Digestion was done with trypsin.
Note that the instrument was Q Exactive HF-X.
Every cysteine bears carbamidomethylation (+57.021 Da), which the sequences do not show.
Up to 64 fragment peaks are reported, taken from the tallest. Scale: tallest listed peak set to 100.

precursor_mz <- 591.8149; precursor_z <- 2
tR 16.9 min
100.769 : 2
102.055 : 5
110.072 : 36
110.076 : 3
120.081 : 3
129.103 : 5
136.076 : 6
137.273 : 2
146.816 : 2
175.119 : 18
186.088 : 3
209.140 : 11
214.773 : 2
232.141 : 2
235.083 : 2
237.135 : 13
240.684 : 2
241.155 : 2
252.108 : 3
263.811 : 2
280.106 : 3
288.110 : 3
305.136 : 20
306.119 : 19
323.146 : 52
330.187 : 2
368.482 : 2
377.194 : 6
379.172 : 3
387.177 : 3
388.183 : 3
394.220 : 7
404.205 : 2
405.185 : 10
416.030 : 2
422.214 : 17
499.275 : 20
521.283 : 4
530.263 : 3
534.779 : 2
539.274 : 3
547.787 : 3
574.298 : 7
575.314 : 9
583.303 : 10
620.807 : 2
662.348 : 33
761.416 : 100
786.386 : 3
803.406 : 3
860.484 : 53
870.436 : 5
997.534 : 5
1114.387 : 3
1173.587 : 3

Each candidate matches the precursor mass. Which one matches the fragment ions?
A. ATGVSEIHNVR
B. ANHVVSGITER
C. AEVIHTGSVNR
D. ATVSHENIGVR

The answer is B, ANHVVSGITER.

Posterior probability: 99%
Assigned peaks: 102.055 (imm E) | 110.072 (imm H) | 175.119 (y1+) | 186.088 (b2+) | 209.140 (internal HV-CO) | 237.135 (internal HV) | 252.108 (internal NH) | 305.136 (b3-H2O+) | 306.119 (b3-NH3+) | 323.146 (b3+) | 388.183 (y3-NH3+) | 394.220 (a4+) | 404.205 (b4-H2O+) | 405.185 (b4-NH3+) | 422.214 (b4+) | 499.275 (y9++) | 521.283 (b5+) | 547.787 (y10-NH3++) | 575.314 (y5+) | 583.303 (parent-NH3++) | 662.348 (y6+) | 761.416 (y7+) | 860.484 (y8+) | 997.534 (y9+)